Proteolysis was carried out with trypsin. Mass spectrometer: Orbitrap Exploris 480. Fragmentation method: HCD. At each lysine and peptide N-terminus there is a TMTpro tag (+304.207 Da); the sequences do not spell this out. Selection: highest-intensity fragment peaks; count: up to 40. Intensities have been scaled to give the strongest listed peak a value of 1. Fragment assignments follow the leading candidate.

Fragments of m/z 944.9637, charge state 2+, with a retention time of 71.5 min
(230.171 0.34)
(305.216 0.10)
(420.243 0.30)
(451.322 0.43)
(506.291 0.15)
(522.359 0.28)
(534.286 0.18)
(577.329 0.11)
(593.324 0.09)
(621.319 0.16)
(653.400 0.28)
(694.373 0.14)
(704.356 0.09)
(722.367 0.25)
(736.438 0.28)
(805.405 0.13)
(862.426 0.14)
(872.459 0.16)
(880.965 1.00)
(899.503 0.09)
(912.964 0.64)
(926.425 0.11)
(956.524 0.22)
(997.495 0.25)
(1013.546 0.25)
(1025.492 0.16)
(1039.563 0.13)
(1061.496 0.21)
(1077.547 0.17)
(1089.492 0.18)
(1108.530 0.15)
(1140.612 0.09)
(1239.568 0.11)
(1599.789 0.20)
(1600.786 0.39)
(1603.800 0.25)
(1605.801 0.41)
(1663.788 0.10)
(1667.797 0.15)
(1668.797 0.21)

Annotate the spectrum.
tag ion = 305.216 | b1 = 420.243 | y1 = 451.322 | a2 = 506.291 | y2 = 522.359 | b2 = 534.286 | a3 = 593.324 | b3 = 621.319 | y3 = 653.400 | a4 = 694.373 | b4-H2O = 704.356 | b4 = 722.367 | y4-CH4SO = 736.438 | b5-CH4SO = 805.405 | b6-CH4SO = 862.426 | y5-CH4SO = 899.503 | precursor-CH4SO++ = 912.964 | b6 = 926.425 | y6-CH4SO = 956.524 | b7-CH4SO = 1025.492 | a7 = 1061.496 | b7 = 1089.492

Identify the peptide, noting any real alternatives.
#1 DNSTM(+15.99)GYM(+15.99)MAK (confidence 98%)

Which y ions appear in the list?
y1, y2 and y3.

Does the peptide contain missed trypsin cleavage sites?
Zero.